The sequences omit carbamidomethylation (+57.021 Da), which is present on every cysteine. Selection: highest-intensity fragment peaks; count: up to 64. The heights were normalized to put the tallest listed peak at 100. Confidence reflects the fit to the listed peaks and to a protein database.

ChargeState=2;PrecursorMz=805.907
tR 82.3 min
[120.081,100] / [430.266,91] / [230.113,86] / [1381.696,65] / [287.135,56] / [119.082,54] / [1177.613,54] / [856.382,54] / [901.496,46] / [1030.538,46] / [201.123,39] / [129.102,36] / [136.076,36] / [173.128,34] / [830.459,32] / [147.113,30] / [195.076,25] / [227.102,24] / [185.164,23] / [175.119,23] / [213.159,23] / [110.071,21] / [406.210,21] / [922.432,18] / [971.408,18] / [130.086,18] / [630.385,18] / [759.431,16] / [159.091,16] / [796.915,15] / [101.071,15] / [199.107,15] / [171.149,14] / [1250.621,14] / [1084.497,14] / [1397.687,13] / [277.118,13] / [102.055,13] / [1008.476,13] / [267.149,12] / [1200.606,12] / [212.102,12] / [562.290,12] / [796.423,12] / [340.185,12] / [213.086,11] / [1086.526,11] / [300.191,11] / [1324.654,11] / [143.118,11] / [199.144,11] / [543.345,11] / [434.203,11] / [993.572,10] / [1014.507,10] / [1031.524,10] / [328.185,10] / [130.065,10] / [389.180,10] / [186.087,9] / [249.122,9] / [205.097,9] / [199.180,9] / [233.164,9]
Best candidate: TQGFFEAAESLPSVK
Certainty: 99%
Runners-up: none close
Modified residues: none | Cleavages seen: 11 of 14 | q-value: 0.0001
What each peak is: 101.071 = Q immonium, 102.055 = E immonium, 120.081 = F immonium, 129.102 = y1-H2O+, 130.086 = y1-NH3+, 147.113 = y1+, 173.128 = int(SL-CO), 186.087 = int(QG), 201.123 = int(SL), 205.097 = int(GF), 212.102 = b2-H2O+, 213.086 = b2-NH3+, 230.113 = b2+, 249.122 = int(FE-CO), 277.118 = int(FE), 287.135 = b3+, 406.210 = a4+, 430.266 = y4+, 434.203 = b4+, 543.345 = y5+, 630.385 = y6+, 759.431 = y7+, 830.459 = y8+, 901.496 = y9+, 1030.538 = y10+, 1177.613 = y11+, 1381.696 = y13+

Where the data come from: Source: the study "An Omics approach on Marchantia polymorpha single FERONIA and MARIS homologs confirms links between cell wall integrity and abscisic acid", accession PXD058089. The material is from Marchantia polymorpha. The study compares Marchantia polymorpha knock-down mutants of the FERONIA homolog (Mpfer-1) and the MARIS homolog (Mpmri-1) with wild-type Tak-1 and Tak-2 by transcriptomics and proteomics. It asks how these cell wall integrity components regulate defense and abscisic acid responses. Conditions of this sample: run type: fraction series; material: thallus with rhizoids; pooled conditions: Tak-1, Tak-2, Mpfer-1, Mpmri-1; extract: strong cation exchange fractionation; fraction: SCX fraction 7. The sample was digested using trypsin. Which instrument and fragmentation? Q Exactive Plus and HCD.